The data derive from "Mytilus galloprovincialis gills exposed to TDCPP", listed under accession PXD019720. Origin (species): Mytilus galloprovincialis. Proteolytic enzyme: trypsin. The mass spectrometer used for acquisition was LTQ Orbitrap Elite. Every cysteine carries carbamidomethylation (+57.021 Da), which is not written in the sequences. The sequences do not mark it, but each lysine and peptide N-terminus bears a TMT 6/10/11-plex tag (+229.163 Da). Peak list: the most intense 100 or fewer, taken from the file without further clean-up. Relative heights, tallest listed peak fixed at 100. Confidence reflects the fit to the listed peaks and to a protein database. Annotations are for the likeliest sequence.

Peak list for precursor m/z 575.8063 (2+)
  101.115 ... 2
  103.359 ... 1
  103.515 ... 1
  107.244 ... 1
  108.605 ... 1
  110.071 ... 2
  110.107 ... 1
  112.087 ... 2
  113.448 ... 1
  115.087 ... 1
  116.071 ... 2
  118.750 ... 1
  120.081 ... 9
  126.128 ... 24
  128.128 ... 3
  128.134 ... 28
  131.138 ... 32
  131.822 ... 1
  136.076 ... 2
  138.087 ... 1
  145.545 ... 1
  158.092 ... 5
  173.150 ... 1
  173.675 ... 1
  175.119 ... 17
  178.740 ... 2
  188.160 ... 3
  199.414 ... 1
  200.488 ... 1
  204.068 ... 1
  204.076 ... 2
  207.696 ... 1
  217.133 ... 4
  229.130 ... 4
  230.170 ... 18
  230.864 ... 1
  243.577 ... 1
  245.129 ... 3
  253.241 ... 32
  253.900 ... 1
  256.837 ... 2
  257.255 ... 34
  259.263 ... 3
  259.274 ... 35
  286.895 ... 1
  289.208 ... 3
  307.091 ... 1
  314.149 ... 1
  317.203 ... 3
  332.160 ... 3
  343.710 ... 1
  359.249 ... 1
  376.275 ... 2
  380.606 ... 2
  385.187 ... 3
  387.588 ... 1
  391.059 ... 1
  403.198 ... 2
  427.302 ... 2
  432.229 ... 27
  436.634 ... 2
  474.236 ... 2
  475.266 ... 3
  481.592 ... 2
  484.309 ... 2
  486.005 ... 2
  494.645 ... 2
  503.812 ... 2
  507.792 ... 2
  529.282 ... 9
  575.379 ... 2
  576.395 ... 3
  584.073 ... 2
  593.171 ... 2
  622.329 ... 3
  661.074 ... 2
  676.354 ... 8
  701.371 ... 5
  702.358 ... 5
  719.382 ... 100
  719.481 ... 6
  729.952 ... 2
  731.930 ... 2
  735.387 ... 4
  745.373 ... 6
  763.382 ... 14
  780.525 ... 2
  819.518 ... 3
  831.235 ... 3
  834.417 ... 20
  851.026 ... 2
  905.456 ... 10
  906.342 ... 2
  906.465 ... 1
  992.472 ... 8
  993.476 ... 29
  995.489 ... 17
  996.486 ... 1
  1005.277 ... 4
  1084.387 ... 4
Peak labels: 175.119 = y1 | 475.266 = y5 | 622.329 = y6 | 719.382 = y7 | 317.203 = b1 | 432.229 = b2 | 529.282 = b3 | 676.354 = b4 | 763.382 = b5 | 834.417 = b6 | 905.456 = b7 | 158.092 = y1-17 | 229.130 = y2-17 | 701.371 = y7-18 | 702.358 = y7-17 | 745.373 = b5-18 | 289.208 = a1 | 735.387 = a5 | 217.133 = PF-28 internal | 245.129 = PF internal | 314.149 = PFS-18 internal | 332.160 = PFS internal | 403.198 = PFSA internal | 474.236 = PFSAA internal | 112.087 = imm. R-17 | 120.081 = imm. F | 230.170 = whole tag | 126.128 = tag reporter | 128.128 = tag reporter | 128.134 = tag reporter | 131.138 = tag reporter | 906.465 = b7 13C
Possible sequences:
- SDPFSAAAR [confident, 99%]
Formula: C47[13C]4H80N13[15N]O16 | Intensity explained: 58% | Cleavages seen: 8 of 8 | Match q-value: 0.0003 | Protein: Vinculin (MGAL_10B058989, A0A8B6BJ49) | Organism: Mytilus galloprovincialis | Observed mass: 1149.598 Da